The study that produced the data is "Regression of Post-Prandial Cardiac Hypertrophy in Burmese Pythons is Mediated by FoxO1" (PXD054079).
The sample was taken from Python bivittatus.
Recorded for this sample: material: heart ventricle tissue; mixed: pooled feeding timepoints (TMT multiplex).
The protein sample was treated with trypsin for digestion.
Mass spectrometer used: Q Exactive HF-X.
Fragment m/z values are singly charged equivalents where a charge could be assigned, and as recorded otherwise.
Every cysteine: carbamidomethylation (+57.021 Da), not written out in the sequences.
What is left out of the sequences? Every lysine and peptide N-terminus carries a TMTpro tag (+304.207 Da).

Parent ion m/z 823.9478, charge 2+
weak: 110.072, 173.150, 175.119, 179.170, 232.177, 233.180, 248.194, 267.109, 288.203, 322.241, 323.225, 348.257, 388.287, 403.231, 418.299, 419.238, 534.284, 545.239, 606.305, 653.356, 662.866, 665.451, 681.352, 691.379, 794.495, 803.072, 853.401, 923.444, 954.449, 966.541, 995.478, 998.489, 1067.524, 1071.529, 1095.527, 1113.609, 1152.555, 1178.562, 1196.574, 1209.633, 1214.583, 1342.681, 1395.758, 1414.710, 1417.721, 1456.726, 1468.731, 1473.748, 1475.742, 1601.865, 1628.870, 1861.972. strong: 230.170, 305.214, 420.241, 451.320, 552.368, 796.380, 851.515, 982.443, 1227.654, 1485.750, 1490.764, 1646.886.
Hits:
1) N[+0.9840]NFDGEITK	0.99
Modified residues: deamidation on N1
Formula: C60[13C]14H117N13[15N]4O24
Monoisotopic mass: 1645.8808 Da
Neutral mass: 1645.881 Da
Residues whose order the peaks leave open: none
Peak annotations: {"y1 +K": 451.320, "y2 +T": 552.368, "y3 +I": 665.451, "y4 +E": 794.495, "y5 +G": 851.515, "y6 +D": 966.541, "y7 +F": 1113.609, "y8 +N": 1227.654, "b1 +N[+0.9840]": 420.241, "b2 +N": 534.284, "b3 +F": 681.352, "b4 +D": 796.380, "b5 +G": 853.401, "b6 +E": 982.443, "b7 +I": 1095.527, "b8 +T": 1196.574, "y8-H2O": 1209.633, "b8-H2O": 1178.562, "a3": 653.356, "a6": 954.449, "prec": 1646.886, "tag ion": 305.214}